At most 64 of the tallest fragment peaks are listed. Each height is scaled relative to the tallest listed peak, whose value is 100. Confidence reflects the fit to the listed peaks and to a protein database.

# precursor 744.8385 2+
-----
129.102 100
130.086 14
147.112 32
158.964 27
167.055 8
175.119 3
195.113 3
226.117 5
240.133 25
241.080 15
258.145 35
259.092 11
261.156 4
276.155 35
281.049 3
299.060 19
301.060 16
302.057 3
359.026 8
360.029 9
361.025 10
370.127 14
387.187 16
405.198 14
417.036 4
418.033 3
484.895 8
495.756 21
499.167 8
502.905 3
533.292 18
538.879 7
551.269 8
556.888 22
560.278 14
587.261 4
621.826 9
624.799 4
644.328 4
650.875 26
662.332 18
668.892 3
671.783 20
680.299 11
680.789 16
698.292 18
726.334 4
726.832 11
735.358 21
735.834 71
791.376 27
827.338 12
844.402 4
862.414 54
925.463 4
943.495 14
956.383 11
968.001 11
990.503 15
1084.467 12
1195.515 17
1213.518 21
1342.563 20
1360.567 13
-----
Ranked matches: {"(-17.03)-QEEEKAEEKEEK": "99%"}
Modified residues: cyclisation to pyroglutamate on the N-terminus; Formula: C61H97N15O28; Error: -0.2 ppm; Precursor neutral mass: 1487.662 Da
Fragment ions:
147.11 y1
276.16 y2
405.20 y3
533.29 y4
662.33 y5
791.38 y6
862.41 y7
990.50 y8
495.76 y8++
560.28 y9++
624.80 y10++
241.08 b2
370.13 b3
499.17 b4
698.29 b6
827.34 b7
956.38 b8
1084.47 b9
1213.52 b10
1342.56 b11
671.78 b11++
129.10 y1-H2O
130.09 y1-NH3
258.15 y2-H2O
387.19 y3-H2O
644.33 y5-H2O
844.40 y7-H2O
551.27 y9-H2O++
1195.52 b10-H2O
735.83 precursor-H2O++
259.09 internal EE

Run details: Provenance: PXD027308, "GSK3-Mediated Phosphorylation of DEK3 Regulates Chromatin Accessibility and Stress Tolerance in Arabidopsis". The sample was taken from Arabidopsis thaliana. Recorded for this sample: material: seedling nuclei; time: 10 days old; genotype: DEK3-GFP wild type; treatment: GFP immunoprecipitation; extract: anti-GFP pull-down of cross-linked nuclear extract. Proteins were proteolysed with trypsin. Fragmentation was carried out by HCD, with Q Exactive as the instrument.